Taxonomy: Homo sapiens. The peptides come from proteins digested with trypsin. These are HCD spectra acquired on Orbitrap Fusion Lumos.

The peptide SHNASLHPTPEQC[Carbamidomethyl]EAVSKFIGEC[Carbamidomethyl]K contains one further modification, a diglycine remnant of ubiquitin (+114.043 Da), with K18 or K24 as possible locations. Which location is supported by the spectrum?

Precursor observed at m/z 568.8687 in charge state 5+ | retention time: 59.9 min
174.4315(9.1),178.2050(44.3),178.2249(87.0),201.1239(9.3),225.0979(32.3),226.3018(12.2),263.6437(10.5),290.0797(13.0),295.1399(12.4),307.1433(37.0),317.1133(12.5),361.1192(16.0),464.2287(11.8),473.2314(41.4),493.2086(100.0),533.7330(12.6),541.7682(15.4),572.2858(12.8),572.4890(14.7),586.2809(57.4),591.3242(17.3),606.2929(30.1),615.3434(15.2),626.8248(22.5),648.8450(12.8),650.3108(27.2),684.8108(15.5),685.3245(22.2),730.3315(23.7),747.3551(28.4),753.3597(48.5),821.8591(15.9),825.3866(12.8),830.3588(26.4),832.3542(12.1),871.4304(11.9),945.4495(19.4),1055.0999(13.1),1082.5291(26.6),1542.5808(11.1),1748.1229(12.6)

Position of the modification: K18. Written out: SHNASLHPTPEQC[Carbamidomethyl]EAVSK[GG]FIGEC[Carbamidomethyl]K. It is K18, and not K24, that fits y2 at 307.1433, y4 at 493.2086 and y6 at 753.3597.

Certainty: 0.99
Annotated peaks: y4 493.2086; b11 2+ 586.2809; y6 753.3597; b9 2+ 473.2314; y2 307.1433; b2 225.0979; y5 606.2929; b7 747.3551; b12 2+ 650.3108; y8 1082.5291; b15 2+ 830.3588; b13 2+ 730.3315; y10 2+ 626.8248; b9 945.4495; internal-C[Carbamidomethyl]EA 361.1192; b15-NH3 2+ 821.8591; y8 2+ 541.7682; internal-C[Carbamidomethyl]E 290.0797; y5-NH3 2+ 295.1399; b9-H2O 2+ 464.2287; internal-SL 201.1239